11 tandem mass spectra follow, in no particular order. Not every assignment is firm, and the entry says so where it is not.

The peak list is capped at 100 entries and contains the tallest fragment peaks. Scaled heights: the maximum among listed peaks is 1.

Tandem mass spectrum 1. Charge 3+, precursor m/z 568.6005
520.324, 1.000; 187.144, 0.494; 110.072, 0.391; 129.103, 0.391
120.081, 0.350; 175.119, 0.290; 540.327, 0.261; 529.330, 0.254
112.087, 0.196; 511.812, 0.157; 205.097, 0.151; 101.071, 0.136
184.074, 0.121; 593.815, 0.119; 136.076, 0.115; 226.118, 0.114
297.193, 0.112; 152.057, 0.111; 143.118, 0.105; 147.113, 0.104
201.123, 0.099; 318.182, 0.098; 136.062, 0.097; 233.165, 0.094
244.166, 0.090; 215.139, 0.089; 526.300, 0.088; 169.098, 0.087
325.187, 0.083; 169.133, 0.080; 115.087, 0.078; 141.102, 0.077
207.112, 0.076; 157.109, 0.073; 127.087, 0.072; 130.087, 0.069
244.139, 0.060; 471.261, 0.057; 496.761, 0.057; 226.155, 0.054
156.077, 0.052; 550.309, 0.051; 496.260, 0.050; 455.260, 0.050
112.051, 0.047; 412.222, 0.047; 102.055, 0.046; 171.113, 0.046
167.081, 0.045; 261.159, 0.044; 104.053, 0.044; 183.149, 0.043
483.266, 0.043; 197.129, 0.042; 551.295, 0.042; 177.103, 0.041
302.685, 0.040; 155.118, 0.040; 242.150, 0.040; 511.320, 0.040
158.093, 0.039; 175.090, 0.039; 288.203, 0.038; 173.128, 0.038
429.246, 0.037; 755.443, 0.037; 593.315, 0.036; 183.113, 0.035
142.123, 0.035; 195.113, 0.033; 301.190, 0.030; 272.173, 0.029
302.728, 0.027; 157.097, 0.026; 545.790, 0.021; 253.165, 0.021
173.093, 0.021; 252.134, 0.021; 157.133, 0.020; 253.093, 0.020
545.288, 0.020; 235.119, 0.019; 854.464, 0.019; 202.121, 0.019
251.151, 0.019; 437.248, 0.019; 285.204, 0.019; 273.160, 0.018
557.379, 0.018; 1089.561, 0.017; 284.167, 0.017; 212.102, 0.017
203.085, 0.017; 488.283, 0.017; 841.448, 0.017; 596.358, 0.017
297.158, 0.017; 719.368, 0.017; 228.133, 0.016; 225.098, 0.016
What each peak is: -
Assignment: no confident match
Precursor neutral mass: 1702.780 Da

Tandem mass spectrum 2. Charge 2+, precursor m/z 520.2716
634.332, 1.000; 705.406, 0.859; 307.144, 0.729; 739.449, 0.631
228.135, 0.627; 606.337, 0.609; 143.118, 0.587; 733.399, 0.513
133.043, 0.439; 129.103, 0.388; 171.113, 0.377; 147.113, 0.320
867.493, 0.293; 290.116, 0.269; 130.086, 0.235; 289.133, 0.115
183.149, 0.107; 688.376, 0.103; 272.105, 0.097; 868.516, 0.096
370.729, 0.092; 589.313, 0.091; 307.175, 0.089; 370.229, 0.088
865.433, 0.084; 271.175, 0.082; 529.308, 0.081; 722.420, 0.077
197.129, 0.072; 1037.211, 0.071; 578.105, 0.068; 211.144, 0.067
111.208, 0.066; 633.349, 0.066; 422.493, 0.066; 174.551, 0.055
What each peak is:
129.103: y1-H2O
130.086: y1-NH3
133.043: imm. C(cam)
147.113: y1
289.133: y2-H2O
290.116: y2-NH3
307.144: y2
606.337: a5
634.332: b5
705.406: a6
733.399: b6
865.433: y7-H2O
Assignment: RYSNLVC(+57.02)K
Reliability: fairly high
Alternative assignments: -
Monoisotopic mass: 1038.5280 Da
Organism: Neurospora crassa
Precursor neutral mass: 1038.529 Da

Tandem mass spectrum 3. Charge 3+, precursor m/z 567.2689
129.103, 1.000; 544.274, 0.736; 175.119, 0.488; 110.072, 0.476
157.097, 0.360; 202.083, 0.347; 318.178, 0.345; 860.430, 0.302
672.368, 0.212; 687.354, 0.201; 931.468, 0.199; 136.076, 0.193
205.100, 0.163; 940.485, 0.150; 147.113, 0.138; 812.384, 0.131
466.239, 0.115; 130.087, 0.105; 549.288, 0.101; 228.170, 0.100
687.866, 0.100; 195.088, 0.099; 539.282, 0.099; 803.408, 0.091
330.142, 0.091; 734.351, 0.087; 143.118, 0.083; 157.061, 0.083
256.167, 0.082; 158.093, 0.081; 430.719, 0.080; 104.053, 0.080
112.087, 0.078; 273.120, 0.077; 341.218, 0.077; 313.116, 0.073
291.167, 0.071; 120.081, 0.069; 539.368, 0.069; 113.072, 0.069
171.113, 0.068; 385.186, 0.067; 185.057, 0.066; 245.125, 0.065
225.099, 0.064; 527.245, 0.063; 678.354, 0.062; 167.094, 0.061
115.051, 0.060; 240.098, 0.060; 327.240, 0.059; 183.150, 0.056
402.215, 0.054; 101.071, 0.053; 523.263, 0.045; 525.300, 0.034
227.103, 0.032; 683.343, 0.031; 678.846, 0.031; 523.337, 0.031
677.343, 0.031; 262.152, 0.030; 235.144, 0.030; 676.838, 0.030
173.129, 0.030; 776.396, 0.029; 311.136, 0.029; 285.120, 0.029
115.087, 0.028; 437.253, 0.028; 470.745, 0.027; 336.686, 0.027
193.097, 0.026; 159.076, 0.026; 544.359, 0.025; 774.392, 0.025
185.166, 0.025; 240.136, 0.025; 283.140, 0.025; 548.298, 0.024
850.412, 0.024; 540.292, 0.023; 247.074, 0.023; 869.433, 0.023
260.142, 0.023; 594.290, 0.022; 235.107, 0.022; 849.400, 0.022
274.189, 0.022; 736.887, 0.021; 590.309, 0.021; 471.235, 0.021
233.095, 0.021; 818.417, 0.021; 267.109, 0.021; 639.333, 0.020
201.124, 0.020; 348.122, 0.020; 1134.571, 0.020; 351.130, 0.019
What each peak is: -
Assignment: not identified
Precursor neutral mass: 1698.785 Da

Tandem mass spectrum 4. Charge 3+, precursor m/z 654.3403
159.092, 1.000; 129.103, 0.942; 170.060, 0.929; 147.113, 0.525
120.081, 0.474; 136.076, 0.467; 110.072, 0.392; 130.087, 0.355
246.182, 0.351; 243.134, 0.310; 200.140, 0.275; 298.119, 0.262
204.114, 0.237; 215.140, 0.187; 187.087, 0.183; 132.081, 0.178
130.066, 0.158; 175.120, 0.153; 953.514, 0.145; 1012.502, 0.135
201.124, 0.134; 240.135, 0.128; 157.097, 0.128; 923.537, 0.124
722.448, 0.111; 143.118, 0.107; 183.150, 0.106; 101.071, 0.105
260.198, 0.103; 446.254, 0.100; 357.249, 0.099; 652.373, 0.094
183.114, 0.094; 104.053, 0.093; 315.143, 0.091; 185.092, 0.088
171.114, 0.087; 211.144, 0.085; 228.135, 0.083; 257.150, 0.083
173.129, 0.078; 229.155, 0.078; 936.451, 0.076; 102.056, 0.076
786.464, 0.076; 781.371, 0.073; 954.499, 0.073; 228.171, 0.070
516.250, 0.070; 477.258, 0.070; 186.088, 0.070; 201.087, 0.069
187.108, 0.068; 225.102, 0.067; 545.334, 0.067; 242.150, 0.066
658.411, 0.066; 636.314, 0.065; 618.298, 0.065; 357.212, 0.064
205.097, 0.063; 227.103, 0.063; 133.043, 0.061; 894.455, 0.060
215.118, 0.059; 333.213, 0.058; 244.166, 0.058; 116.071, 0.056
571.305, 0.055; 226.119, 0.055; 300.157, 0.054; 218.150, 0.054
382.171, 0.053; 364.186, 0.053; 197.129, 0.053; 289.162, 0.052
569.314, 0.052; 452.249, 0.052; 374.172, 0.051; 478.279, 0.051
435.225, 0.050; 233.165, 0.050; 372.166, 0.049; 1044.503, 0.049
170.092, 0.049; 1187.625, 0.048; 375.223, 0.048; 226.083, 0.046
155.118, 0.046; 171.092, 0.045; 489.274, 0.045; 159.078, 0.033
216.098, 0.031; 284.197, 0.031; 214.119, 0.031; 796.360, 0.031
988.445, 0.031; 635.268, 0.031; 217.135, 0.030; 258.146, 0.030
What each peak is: -
Assignment: no reliable match
Precursor neutral mass: 1959.999 Da

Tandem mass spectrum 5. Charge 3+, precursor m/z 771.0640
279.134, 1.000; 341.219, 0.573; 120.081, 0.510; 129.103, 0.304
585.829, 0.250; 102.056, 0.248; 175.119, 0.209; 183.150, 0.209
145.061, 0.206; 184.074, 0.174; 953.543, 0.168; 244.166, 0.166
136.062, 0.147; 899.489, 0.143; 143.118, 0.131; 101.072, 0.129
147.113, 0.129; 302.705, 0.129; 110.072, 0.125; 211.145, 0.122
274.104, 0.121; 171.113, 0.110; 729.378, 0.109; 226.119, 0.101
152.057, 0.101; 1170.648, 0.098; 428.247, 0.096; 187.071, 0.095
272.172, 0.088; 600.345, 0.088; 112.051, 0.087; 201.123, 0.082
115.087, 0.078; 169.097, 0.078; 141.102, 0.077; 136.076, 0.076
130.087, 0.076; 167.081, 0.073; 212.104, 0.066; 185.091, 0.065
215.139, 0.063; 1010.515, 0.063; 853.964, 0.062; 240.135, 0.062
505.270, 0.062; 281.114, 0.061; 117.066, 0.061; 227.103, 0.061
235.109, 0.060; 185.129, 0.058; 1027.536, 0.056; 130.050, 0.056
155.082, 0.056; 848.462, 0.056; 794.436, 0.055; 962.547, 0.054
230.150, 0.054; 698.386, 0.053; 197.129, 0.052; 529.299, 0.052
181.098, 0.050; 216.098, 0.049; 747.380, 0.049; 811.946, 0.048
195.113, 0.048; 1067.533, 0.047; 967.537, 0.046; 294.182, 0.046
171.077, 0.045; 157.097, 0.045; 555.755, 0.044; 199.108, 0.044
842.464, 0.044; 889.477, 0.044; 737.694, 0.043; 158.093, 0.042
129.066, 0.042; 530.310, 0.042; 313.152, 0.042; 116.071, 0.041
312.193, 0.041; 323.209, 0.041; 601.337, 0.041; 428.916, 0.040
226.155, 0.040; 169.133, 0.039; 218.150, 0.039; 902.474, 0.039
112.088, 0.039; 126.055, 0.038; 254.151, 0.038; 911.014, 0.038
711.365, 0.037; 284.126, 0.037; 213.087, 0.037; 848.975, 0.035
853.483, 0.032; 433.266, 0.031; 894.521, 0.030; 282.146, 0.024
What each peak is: -
Assignment: unassigned
Precursor neutral mass: 2310.170 Da

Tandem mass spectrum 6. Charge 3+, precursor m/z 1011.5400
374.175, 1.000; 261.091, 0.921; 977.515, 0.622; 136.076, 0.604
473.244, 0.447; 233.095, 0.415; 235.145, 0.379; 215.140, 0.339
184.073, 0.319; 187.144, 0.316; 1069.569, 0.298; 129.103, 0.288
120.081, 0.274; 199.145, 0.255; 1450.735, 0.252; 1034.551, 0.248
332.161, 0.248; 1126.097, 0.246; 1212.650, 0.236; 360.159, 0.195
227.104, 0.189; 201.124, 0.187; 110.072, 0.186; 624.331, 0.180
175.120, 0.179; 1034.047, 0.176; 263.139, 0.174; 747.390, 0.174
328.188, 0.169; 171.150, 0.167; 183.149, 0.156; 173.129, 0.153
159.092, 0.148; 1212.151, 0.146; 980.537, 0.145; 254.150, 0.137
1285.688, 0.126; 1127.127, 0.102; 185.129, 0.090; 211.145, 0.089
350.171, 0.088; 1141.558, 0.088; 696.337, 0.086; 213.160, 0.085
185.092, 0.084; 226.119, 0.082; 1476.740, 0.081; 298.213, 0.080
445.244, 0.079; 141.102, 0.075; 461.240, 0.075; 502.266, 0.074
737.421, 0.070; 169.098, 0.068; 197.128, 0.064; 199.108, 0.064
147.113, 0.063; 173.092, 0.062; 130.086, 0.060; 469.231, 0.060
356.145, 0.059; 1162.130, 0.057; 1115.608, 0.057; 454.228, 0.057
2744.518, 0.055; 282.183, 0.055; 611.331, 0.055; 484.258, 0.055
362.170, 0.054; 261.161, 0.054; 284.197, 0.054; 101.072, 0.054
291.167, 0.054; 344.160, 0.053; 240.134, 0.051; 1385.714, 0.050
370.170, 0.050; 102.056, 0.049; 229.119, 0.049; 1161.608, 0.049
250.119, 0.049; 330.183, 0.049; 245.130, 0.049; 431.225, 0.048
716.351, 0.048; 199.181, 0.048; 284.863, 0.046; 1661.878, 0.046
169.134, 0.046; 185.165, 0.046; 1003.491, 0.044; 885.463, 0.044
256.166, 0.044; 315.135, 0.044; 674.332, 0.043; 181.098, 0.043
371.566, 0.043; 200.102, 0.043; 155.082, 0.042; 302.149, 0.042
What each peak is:
101.072: imm. Q
120.081: imm. F
136.076: imm. Y
175.120: y1
235.145: a2
245.130: b2-H2O
256.166: ALA internal
263.139: b2
298.213: LAL internal
332.161: b3-H2O
344.160: PTY-H2O internal
350.171: b3
362.170: PTY internal
445.244: b4-H2O
461.240: y7++
747.390: y12++
977.515: y16++
1034.047: y17++
1034.551: y17++ isotope
1069.569: y18++
1126.097: y19++
1212.151: y21++
1212.650: y21++ isotope
1285.688: y22++
1476.740: y12-NH3
Assignment: YVSIFTALALPTYVPLFQSQTYPTRR
Reliability: fairly high
Alternative assignments: -
Monoisotopic mass: 3031.6171 Da
Organism: Neurospora crassa
Precursor neutral mass: 3031.598 Da

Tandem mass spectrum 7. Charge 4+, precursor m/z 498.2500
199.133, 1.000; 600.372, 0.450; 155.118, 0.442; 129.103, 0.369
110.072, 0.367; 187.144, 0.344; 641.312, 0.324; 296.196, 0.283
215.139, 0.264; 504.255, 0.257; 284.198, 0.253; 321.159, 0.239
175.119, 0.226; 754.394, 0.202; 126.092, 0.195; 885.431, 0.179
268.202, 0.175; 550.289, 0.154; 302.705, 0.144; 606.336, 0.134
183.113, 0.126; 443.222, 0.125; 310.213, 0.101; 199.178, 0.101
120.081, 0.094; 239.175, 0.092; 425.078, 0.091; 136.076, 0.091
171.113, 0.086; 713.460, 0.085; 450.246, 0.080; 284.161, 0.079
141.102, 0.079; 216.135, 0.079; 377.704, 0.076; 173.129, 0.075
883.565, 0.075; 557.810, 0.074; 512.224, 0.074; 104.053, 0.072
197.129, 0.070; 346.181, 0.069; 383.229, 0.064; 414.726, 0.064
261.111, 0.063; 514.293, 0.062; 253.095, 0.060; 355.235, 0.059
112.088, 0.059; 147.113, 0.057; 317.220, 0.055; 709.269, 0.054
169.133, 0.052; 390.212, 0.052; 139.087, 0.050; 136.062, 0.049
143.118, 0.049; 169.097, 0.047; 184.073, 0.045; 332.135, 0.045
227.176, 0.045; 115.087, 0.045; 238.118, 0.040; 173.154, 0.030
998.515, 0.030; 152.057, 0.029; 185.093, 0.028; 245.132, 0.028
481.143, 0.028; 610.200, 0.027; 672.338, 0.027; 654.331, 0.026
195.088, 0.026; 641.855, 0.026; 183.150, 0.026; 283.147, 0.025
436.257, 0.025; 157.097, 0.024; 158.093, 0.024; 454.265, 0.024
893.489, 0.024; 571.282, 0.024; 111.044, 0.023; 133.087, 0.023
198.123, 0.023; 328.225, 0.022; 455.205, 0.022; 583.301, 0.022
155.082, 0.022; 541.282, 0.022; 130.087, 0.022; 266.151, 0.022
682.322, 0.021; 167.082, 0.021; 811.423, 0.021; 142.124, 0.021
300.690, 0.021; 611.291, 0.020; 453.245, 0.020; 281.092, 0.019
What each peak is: -
Assignment: unidentified
Precursor neutral mass: 1988.971 Da

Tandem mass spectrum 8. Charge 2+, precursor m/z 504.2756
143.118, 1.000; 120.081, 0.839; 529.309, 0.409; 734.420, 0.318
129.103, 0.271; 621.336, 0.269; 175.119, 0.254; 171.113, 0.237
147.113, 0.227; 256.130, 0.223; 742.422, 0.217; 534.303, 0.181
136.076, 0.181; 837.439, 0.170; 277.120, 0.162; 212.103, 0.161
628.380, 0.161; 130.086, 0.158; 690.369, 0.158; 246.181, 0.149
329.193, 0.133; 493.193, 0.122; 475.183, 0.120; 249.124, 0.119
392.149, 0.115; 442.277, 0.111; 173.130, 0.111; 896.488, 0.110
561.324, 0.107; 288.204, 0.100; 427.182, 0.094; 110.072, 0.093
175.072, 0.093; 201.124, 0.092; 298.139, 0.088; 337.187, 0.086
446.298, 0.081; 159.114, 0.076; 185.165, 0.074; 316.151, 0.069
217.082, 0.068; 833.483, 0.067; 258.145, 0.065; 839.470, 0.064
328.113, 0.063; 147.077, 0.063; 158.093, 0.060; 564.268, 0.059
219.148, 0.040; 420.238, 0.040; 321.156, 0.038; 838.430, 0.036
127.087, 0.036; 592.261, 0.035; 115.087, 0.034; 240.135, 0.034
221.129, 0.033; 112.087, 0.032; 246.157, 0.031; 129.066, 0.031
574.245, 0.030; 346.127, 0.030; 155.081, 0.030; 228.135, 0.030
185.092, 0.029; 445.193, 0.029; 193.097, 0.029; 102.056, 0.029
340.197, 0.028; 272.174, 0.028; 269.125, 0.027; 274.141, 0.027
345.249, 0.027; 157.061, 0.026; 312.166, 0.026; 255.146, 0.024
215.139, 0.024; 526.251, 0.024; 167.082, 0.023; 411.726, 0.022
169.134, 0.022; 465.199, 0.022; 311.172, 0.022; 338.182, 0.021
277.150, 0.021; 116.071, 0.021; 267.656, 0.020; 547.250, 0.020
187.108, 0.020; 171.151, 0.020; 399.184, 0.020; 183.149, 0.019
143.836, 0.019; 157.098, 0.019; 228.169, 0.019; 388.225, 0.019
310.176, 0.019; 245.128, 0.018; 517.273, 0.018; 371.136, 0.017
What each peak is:
102.056: imm. E
120.081: imm. F
129.103: y1-H2O
130.086: y1-NH3
143.118: a2
147.113: y1
171.113: b2
215.139: y4-NH3++
228.169: y2-H2O
246.181: y2
298.139: DTV-H2O internal
316.151: DTV internal
328.113: EDT-H2O internal
345.249: y3
346.127: EDT internal
392.149: FED internal
445.193: EDTV internal
446.298: y4
493.193: FEDT internal
561.324: y5
690.369: y6
837.439: y7
Assignment: AVFEDTVVK
Reliability: high
Alternative assignments: -
Monoisotopic mass: 1006.5335 Da
Organism: Neurospora crassa
Precursor neutral mass: 1006.537 Da

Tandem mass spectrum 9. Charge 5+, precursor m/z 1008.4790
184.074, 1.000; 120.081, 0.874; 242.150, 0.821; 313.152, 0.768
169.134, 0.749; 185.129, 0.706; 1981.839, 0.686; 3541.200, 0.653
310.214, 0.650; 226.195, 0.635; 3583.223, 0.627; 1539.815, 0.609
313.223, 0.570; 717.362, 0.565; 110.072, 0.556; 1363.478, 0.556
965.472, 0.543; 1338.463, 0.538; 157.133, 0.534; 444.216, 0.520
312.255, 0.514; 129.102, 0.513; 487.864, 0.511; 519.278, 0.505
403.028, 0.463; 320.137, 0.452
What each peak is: -
Assignment: no confident match
Precursor neutral mass: 5037.359 Da

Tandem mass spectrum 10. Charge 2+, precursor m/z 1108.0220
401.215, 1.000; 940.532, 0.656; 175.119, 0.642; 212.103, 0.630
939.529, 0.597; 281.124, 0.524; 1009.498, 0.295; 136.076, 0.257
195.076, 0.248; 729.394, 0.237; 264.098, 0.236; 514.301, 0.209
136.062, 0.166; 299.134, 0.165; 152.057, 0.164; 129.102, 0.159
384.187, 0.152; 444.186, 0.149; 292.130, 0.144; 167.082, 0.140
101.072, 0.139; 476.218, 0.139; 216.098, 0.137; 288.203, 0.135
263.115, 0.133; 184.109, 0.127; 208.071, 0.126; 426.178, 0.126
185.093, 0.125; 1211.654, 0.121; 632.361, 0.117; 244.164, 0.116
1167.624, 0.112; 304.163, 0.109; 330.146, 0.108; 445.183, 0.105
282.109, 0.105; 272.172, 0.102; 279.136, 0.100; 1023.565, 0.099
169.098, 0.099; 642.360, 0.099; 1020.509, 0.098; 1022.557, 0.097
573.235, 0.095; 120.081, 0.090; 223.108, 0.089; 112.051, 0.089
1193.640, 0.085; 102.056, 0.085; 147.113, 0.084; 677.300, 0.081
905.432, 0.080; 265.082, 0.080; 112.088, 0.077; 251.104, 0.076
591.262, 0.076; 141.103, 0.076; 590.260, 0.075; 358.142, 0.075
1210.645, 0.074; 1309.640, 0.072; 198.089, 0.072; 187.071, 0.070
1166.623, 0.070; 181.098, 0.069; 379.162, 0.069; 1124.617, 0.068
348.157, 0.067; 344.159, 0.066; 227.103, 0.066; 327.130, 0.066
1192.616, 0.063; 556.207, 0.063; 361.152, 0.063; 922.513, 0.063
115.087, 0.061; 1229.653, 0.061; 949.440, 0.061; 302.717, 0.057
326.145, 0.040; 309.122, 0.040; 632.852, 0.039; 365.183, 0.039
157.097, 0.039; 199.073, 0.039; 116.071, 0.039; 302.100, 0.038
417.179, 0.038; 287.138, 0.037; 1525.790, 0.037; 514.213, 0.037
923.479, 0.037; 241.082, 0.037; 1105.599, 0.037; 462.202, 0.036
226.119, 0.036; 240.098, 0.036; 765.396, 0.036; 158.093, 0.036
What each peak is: -
Assignment: unknown
Precursor neutral mass: 2214.029 Da

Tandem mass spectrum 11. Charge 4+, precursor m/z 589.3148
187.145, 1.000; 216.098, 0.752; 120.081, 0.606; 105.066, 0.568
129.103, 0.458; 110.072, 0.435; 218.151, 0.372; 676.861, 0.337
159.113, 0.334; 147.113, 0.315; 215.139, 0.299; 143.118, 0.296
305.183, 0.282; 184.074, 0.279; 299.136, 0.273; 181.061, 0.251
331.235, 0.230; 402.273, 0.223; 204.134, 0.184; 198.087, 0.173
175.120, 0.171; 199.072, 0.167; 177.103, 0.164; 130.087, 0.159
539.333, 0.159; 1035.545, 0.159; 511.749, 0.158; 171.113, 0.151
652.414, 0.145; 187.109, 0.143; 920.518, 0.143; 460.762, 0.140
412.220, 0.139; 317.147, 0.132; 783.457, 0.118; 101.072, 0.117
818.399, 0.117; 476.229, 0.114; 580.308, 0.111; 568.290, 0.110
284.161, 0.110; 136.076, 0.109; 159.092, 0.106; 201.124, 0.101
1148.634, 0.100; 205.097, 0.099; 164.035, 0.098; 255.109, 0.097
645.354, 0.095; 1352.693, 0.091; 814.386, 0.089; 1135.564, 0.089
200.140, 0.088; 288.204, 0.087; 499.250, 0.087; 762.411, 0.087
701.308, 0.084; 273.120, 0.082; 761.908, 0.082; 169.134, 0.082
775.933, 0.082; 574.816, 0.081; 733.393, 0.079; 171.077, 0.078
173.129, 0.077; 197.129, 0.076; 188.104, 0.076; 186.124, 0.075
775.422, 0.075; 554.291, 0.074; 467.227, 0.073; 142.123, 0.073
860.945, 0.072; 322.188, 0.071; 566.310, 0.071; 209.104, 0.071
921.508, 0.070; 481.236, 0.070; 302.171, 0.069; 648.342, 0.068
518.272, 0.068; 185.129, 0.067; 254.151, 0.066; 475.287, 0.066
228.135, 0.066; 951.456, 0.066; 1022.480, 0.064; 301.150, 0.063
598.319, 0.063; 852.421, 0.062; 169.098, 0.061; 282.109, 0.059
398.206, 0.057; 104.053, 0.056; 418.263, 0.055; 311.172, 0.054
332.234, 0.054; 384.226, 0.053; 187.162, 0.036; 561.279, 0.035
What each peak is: -
Assignment: none found
Precursor neutral mass: 2353.230 Da

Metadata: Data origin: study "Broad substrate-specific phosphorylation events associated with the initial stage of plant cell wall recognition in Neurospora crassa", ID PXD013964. The sample originates from Neurospora crassa. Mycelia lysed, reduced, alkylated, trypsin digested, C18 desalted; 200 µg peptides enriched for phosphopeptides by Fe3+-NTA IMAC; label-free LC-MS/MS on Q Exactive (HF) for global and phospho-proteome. Digest: trypsin.